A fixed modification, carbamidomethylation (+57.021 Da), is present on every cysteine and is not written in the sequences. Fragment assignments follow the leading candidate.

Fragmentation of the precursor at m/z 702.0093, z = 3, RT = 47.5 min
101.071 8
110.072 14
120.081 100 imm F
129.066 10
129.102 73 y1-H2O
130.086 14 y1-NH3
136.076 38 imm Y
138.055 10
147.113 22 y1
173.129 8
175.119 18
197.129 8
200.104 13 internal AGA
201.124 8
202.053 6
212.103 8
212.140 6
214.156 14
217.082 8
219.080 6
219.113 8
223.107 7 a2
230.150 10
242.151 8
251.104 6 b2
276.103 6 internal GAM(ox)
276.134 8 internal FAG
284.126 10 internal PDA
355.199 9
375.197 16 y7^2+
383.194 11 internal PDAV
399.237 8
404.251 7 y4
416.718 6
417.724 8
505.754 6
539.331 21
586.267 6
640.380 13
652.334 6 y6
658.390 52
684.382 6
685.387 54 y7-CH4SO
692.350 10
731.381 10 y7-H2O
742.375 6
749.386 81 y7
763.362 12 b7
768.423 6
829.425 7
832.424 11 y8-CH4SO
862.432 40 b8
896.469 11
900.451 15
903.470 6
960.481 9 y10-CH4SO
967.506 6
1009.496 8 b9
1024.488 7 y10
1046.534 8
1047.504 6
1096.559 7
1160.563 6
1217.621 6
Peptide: YSTKPDAVFAGAM(ox)PTM(ox)ASVK 0.90
Molecular formula: C92H146N22O30S2
Precursor error: +2.1 ppm
Organism: Homo sapiens
Neutral mass: 2103.006 Da
Order not shown by the fragments: Y1-S2, T3-A7, G11-M13, T15-M16, A17-V19

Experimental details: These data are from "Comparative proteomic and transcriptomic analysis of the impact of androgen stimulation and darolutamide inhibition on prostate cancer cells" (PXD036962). organism=Homo sapiens. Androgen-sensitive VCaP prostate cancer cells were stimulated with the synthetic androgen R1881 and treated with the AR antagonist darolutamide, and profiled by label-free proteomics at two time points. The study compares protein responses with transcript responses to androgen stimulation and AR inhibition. Proteins were proteolysed with trypsin. Which instrument and fragmentation? Q Exactive Plus and HCD.